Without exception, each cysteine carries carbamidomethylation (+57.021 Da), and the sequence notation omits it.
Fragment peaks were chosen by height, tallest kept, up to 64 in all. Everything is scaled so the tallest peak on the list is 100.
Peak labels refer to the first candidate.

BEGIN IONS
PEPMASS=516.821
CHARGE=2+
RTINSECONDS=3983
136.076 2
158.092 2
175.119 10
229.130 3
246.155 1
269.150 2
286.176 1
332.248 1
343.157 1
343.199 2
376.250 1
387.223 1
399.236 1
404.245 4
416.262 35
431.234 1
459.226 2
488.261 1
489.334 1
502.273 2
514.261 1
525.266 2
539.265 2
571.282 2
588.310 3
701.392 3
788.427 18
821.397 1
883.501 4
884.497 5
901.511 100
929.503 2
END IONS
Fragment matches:
  158.092 y1-NH3
  175.119 y1
  229.130 y2-NH3
  246.155 y2
  332.248 b3
  399.236 y4-NH3
  416.262 y4
  514.261 y5-NH3
  571.282 y6-NH3
  588.310 y6
  701.392 y7
  788.427 y8
  883.501 y9-H2O
  901.511 y9
First choice: (+32.06)-VLSIGDGIAR (prob. 90%)
Modifications: a deuterated dimethyl label on the N-terminus
Chemical formula: C45H77[2H]4N13O14
Bond coverage: 7 of 9
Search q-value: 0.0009
Protein: ATP synthase F(1) complex subunit alpha, mitochondrial (Atp5f1a, Q03265)
Organism: Mus musculus
Residues whose order the peaks leave open: G5-D6, G7-I8

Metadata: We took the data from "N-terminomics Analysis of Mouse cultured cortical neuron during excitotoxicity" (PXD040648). Source organism: Mus musculus. Conditions of this sample: strain: C57BL/6; material: primary cortical neurons (embryonic, 7 days in vitro); medium: neurobasal medium with B27; extract: N-terminal peptide enrichment (TAILS); fraction: fraction 2. Digestion protease: trypsin. Fragment spectra were generated by HCD and measured on LTQ Orbitrap.